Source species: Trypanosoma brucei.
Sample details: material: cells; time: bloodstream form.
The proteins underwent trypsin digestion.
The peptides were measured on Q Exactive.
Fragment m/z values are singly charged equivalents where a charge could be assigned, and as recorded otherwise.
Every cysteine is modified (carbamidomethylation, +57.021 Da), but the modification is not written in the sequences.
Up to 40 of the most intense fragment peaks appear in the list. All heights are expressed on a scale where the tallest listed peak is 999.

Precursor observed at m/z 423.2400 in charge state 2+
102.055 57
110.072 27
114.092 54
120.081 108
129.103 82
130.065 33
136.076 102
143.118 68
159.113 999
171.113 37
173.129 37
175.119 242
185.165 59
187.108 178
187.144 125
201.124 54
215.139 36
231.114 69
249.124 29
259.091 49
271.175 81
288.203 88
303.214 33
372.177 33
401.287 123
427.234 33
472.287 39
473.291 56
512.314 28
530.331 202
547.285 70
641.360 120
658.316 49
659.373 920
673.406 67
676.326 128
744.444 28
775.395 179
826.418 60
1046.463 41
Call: SVEEIIR
Confidence in the match: probable
Other candidates: SVEELLR, unlikely
The sequence fits with Ile and with Leu.
Elemental formula: C36H64N10O13; Calculated monoisotopic mass: 844.4654 Da; Intensity explained: 65%; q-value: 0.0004; Residues the ladder does not order: S1-V2
Assigned peaks under the best match: 175.119 [y1 +R], 288.203 [y2 +I], 401.287 [y3 +I], 530.331 [y4 +E], 659.373 [y5 +E], 187.108 [b2 +SV], 271.175 [y2-NH3], 512.314 [y4-H2O], 641.360 [y5-H2O], 159.113 [a2], 259.091 [int. EE], 372.177 [int. EEI], 102.055 [imm(E)]